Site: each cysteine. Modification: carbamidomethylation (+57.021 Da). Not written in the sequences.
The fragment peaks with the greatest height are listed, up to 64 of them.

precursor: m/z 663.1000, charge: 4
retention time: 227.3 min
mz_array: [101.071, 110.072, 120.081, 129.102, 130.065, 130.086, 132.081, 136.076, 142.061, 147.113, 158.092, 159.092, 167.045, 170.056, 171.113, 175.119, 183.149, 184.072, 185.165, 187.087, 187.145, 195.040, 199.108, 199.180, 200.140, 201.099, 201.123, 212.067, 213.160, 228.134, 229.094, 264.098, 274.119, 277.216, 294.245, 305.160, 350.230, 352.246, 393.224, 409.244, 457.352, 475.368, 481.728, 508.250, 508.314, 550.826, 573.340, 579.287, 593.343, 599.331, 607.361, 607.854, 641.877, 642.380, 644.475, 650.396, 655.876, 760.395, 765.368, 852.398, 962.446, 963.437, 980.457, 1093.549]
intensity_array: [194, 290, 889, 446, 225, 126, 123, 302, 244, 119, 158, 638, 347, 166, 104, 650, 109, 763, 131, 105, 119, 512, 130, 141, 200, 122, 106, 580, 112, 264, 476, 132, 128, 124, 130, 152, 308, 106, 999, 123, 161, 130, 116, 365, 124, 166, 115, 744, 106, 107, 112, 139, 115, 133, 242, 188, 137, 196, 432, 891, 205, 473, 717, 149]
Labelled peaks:
mz,ion
175.119,y1
393.224,y3
508.250,y4
579.287,y5
765.368,y6
852.398,y7
980.457,y8
1093.549,y9
229.094,b2
158.092,y1-NH3
305.160,y2-NH3
962.446,y8-H2O
963.437,y8-NH3
481.728,y8-H2O++
212.067,b2-NH3
201.099,a2
171.113,PT-CO internal
185.165,IV-CO internal
199.108,PT internal
213.160,IV internal
274.119,SW internal
409.244,PPTI internal
508.314,PPTIV internal
101.071,imm Q
110.072,imm H
120.081,imm F
159.092,imm W
ID: NNPPTIVHDKVLN[+0.9840]LIQSWADAFR
Certainty: fairly confident, 85%
Modified residues: deamidation on N13
Elemental formula: C120H185N33O35
Precursor mass error: -0.1 ppm
Bond coverage: 9 of 22
From protein: Target of Myb1 membrane trafficking protein (TOM1, O60784)
Residues: 107-129
Protein's organism: Homo sapiens

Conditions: Taxonomy: Homo sapiens. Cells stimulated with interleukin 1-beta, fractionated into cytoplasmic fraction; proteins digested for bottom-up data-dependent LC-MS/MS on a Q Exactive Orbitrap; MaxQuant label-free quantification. The sample: strain: HUVEC (primary human umbilical vein endothelial cells); material: endothelial cells; treatment: interleukin 1-beta; extract: cytoplasmic fraction; method: Q Exactive, data-dependent acquisition, label-free. Proteolysis was carried out with trypsin. The experiment used HCD for fragmentation.